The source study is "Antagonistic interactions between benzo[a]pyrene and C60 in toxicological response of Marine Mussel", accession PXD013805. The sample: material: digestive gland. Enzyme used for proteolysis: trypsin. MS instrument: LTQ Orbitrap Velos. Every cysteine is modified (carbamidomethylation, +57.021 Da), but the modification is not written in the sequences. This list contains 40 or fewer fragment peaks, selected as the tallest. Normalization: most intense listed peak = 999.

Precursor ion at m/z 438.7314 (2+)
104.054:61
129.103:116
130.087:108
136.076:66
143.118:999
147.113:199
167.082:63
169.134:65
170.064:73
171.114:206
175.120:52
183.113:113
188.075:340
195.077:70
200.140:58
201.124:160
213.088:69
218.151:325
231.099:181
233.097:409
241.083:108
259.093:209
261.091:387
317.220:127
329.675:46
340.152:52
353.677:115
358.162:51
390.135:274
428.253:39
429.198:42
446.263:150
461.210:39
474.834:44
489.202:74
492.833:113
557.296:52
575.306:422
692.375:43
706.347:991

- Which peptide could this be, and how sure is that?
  {"GLMEEVAK": "almost certain, 99%"}

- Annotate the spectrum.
  immonium M 104.054
y1-H2O 129.103
y1-NH3 130.087
a2 143.118
y1 147.113
b2 171.114
y2-H2O 200.140
y2-NH3 201.124
y2 218.151
internal-EE-CO 231.099
internal-ME-CO 233.097
internal-EE-H2O 241.083
internal-EE 259.093
internal-ME 261.091
y3 317.220
internal-EEV-H2O 340.152
y6^2+ 353.677
internal-EEV 358.162
internal-MEE 390.135
y4-H2O 428.253
internal-EEVA 429.198
y4 446.263
internal-MEEV 489.202
y5-H2O 557.296
y5 575.306
y6 706.347

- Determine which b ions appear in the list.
  b2.

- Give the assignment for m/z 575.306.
  That peak, m/z 575.306, is y5: the last 5 residues (EEVAK), charge 1+.

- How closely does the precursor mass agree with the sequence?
  The mass error is +6.8 ppm, as the calculated m/z is 438.7284.